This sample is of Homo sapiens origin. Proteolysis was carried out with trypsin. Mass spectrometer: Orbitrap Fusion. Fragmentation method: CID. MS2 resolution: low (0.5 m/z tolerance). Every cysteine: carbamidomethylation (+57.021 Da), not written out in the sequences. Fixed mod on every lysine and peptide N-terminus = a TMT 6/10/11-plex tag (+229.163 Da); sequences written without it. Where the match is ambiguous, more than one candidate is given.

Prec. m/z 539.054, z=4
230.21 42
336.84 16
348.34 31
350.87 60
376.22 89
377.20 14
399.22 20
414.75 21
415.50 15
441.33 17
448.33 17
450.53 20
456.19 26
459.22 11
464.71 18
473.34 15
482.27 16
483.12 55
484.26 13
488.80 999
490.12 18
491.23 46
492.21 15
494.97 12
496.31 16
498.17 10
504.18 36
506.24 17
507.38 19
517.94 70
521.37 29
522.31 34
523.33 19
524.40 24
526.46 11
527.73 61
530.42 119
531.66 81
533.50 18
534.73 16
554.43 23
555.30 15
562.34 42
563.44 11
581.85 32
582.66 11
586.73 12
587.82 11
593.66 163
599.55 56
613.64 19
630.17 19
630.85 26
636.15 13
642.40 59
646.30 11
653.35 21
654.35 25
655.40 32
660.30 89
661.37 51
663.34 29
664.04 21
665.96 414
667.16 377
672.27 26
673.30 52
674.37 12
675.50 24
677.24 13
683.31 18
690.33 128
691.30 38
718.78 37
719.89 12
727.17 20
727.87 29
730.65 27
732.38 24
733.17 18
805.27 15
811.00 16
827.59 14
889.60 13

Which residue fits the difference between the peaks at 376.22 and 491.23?
Measured gap 115.01 versus residue mass 115.03: a match to aspartate (D).

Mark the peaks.
y1 (376.22), y1 M+1 (377.20), b8^3 (488.80), y2 (491.23), y2 M+1 (492.21), y3 (562.34), y3 M+1 (563.44), y6^2 (581.85), b11^3 (593.66), y7^2 (663.34), b7-H2O^2 (665.96), y4-NH3 (673.30), y4-NH3 M+1 (674.37), y4 (690.33), y4 M+1 (691.30), b8^2 (732.38)

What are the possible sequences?
RNAEQYKDQADK
ID confidence: almost certain, 99%

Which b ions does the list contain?
b8 and b11.

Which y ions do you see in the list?
y1, y2, y3, y4, y6 and y7.

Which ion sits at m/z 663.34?
The peak at m/z 663.34 is y7^2: the last 7 residues (YKDQADK), charge 2+.